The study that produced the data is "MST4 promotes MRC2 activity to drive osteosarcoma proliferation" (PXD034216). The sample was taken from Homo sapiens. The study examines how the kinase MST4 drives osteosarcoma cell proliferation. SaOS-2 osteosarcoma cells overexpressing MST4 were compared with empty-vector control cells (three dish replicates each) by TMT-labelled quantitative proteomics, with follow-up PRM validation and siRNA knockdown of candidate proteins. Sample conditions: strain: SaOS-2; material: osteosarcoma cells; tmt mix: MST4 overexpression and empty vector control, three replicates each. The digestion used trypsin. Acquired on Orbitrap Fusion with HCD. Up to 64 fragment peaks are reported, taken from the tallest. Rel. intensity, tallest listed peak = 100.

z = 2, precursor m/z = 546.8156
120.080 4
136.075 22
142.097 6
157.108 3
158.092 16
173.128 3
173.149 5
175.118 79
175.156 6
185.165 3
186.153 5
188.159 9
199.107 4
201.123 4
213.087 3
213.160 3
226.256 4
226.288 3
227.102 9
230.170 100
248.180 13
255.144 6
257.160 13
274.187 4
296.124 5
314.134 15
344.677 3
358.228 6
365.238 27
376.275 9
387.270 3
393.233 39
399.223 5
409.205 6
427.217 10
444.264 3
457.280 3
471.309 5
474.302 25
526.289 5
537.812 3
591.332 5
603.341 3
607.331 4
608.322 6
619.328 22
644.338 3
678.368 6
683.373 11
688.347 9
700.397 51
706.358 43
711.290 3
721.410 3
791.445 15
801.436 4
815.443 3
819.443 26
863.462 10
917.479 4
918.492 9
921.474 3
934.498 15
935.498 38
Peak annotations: 175.12 [y1], 274.19 [y2], 387.27 [y3], 474.30 [y4], 603.34 [y5], 700.40 [y6], 393.23 [b1], 619.33 [b3], 706.36 [b4], 819.44 [b5], 157.11 [y1-H2O], 158.09 [y1-NH3], 257.16 [y2-NH3], 457.28 [y4-NH3], 683.37 [y6-NH3], 688.35 [b4-H2O], 801.44 [b5-H2O], 365.24 [a1], 591.33 [a3], 678.37 [a4], 791.45 [a5], 537.81 [precursor-H2O++], 173.13 [internal SL-CO], 185.17 [internal LV-CO], 199.11 [internal PE-CO], 201.12 [internal SL], 213.16 [internal LV], 227.10 [internal PE], 296.12 [internal PES-H2O], 314.13 [internal PES], 427.22 [internal PESL], 526.29 [internal PESLV], 136.08 [imm Y], 230.17 [whole tag]
Peptide matches:
- (+229.16)-YPESLVR, 0.99
Modifications: a TMT 6/10/11-plex tag on the N-terminus
Formula: C47[13C]4H82N11[15N]O14
Calculated monoisotopic mass: 1091.6178 Da
Precursor error: -1.1 ppm
Matched intensity: 75%
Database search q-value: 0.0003
Species: Homo sapiens
Observed mass: 1091.617 Da
Order not fixed by the main ion series: none